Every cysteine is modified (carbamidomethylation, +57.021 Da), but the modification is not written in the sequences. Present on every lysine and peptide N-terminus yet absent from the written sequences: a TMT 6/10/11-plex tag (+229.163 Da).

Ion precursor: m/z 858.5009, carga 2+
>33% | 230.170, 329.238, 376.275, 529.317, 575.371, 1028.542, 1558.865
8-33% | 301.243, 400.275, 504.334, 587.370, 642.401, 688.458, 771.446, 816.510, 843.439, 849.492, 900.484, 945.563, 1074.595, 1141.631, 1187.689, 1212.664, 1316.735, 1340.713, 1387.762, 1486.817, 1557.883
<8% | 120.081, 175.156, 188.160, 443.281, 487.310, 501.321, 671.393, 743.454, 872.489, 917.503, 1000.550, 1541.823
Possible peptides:
#1 VAELEEQLAQK: near certain
Mods: only the fixed ones
Mass error: +0.1 ppm
Share of listed intensity explained: 84%
Backbone bonds with an ion: 10 of 10
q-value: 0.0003
Measured neutral mass: 1714.987 Da
Order not fixed by the main ion series: none
Identified fragments: tag ion 230.170, a1 301.243, b1 329.238, y1 376.275, b2 400.275, y2-NH3 487.310, a3 501.321, y2 504.334, b3 529.317, y3 575.371, b4 642.401, y4 688.458, b5 771.446, y5 816.510, precursor-H2O++ 849.492, a6 872.489, b6 900.484, y6 945.563, a7 1000.550, b7 1028.542, y7 1074.595, b8 1141.631, y8 1187.689, b9 1212.664, y9 1316.735, b10 1340.713, y10 1387.762

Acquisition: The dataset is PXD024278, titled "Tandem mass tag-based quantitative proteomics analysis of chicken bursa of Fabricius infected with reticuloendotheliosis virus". Organism: Gallus gallus. Protease: trypsin. Tandem mass spectra were obtained on Q Exactive Plus by means of HCD fragmentation.